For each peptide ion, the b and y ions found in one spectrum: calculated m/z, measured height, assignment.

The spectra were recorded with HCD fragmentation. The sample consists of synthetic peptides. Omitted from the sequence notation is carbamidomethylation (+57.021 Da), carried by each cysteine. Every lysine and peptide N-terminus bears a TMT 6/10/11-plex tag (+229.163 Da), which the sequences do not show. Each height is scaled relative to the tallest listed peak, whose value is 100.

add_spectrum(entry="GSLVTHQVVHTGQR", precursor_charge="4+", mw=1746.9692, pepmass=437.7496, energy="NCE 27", mz_values=np.array([175.1190,231.1270,299.6564,303.1775,349.1906,354.5248,360.1990,374.2237,388.2074,398.7249,412.7450,429.9172,461.2467,462.7541,463.5998,476.7743,482.6069,487.3078,525.2931,526.3085,531.2836,575.8427,581.8074,586.3762,598.3056,644.3722,687.4238,697.3740,796.4424,924.5010]), intensity_values=np.array([24,6,15,3,9,33,33,21,24,3,12,12,91,21,9,58,9,100,9,67,82,45,42,52,24,6,21,12,12,12]), assignment=["y1","y4^2","y5^2","y2","y6^2","y9^3","y3","b2","y10^3","y7^2","b6^2","b10^3","y4","y8^2","b11^3","b7^2","b12^3","b3","b13^3","b8^2","y9^2","b9^2","y10^2","b4","y5","b10^2","b5","y6","y7","y8"])

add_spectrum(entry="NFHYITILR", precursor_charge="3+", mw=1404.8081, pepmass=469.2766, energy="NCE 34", mz_values=np.array([175.1190,288.2030,314.6739,344.2131,396.2055,401.2871,452.7476,458.2742,491.2816,502.3347,503.2714,615.4188,628.3405,778.4822,791.4038]), intensity_values=np.array([24,5,73,27,28,11,5,3,100,88,3,78,69,49,6]), assignment=["y1","y2","b3^2","b1","b4^2","y3","b5^2","y7^2","b2","y4","b6^2","y5","b3","y6","b4"])

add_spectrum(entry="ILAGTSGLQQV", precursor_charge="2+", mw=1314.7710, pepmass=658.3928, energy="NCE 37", mz_values=np.array([118.0863,246.1448,343.2543,374.2034,456.3383,527.3754,584.3969,685.4446,772.4766,829.4981,942.5822,1070.6407]), intensity_values=np.array([5,11,24,2,26,26,22,23,22,100,35,15]), assignment=["y1","y2","b1","y3","b2","b3","b4","b5","b6","b7","b8","b9"])